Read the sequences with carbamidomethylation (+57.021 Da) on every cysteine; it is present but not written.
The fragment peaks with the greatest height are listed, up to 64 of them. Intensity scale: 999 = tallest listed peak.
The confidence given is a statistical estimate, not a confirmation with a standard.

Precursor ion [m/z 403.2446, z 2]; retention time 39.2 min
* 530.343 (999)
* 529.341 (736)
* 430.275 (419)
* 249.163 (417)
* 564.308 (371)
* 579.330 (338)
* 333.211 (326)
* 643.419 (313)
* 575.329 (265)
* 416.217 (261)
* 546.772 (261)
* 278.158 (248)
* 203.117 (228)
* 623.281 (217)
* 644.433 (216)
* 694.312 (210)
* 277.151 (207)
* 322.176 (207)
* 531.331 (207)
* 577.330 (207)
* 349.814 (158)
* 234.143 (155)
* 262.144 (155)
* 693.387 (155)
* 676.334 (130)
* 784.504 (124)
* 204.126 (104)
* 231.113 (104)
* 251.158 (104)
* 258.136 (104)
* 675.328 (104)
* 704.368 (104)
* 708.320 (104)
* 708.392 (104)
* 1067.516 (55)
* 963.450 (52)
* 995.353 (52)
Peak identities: y3 +SVK (333.21) | y4 +P (430.28) | y5 +V (529.34) | b2 +YI (277.15) | a2 (249.16)
Peptide call: YIVPSVK
Conf.: 80%

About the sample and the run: The sample comes from Oncorhynchus mykiss. Sample conditions: material: posterior intestinal mucosa; treatment: Yersinia ruckeri biotype 2 (A7959-11) bath exposure; time: 3 days post exposure; extract: FASP tryptic digest. The peptides result from digestion with trypsin. Acquisition instrument: TripleTOF 5600.